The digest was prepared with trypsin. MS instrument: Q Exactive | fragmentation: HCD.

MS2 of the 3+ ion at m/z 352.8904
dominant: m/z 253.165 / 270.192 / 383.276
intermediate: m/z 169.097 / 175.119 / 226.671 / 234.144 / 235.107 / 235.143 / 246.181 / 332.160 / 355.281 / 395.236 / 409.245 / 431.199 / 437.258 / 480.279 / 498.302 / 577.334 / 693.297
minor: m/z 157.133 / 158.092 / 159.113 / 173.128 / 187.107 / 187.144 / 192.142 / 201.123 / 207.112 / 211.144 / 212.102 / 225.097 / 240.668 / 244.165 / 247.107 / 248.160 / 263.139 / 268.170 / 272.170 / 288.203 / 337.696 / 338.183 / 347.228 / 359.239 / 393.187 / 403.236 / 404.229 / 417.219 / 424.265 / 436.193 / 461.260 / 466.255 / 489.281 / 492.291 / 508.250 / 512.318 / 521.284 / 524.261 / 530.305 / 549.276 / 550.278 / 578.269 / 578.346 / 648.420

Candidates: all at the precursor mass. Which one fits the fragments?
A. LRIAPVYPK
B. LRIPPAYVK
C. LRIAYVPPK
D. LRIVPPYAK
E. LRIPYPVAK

B, which is LRIPPAYVK. b and y ions with a match: 5 for A, 10 for B, 5 for C, 4 for D and 7 for E.

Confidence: firm
Peak annotations: 246.18 = y2 +VK, 409.25 = y3 +Y, 480.28 = y4 +A, 577.33 = y5 +P, 337.70 = y6^2 +P, 270.19 = b2 +LR, 383.28 = b3 +I, 192.14 = b3^2, 240.67 = b4^2 +P, 648.42 = b6 +PA, 253.17 = b2-NH3, 355.28 = a3, 169.10 = internal-PA, 207.11 = internal-AY-CO, 211.14 = internal-IP, 235.11 = internal-AY, 235.14 = internal-YV-CO, 263.14 = internal-YV, 332.16 = internal-PAY